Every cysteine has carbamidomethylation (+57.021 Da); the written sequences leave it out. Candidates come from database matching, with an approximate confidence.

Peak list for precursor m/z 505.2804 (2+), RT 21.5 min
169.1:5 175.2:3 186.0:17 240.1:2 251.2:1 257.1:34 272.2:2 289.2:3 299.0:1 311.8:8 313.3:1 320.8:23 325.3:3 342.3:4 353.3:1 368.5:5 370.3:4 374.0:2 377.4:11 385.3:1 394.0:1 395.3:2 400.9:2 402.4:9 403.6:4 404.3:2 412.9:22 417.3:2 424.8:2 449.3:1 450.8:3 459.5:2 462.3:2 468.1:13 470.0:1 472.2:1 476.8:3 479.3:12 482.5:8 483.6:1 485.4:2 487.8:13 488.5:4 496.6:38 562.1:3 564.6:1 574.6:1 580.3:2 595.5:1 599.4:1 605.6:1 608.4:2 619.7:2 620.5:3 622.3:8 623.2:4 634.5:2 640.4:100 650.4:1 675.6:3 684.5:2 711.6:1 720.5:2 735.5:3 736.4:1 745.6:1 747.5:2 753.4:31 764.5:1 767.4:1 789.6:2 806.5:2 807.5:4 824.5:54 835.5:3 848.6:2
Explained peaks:
  175.2 y1 +R
  289.2 y2 +N
  402.4 y3 +L
  640.4 y5 +HT
  320.8 y5(2+)
  753.4 y6 +I
  377.4 y6(2+)
  824.5 y7 +A
  412.9 y7(2+)
  476.8 y8(2+) +Q
  186.0 b2 +GQ
  257.1 b3 +A
  370.3 b4 +I
  835.5 b8
  485.4 y4-18
  622.3 y5-18
  735.5 y6-18
  468.1 y8-18(2+)
  169.1 b2-17
  342.3 a4
  479.3 a5
  496.6 precursor-18(2+)
  623.2 y5-18 13C
Rank 1: GQAIHTLNR (confidence 99%)
Chemical formula: C42H72N16O13 | Monoisotopic mass: 1008.5465 Da | Error: -0.2 ppm | Matched intensity: 77% | Bond coverage: 7 of 8 | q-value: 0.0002 | Order not fixed by the main ion series: H5-T6

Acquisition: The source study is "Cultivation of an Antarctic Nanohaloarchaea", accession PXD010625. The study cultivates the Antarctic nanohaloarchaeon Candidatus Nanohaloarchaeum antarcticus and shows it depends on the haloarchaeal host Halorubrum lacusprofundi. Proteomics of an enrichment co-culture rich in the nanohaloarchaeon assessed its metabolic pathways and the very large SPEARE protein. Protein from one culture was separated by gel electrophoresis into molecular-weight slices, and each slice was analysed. The sample: run type: fraction series; organism: Candidatus Nanohaloarchaeum antarcticus with Halorubrum lacusprofundi (enrichment co-culture); material: cells (whole cell protein extract); extract: SDS-PAGE gel slice, in-gel trypsin digest; fraction: gel slice 52-95 kDa. The digest was prepared with trypsin. Measurements were performed with Orbitrap Fusion Lumos as the instrument. The fragment scans are low resolution (about ±0.5 m/z).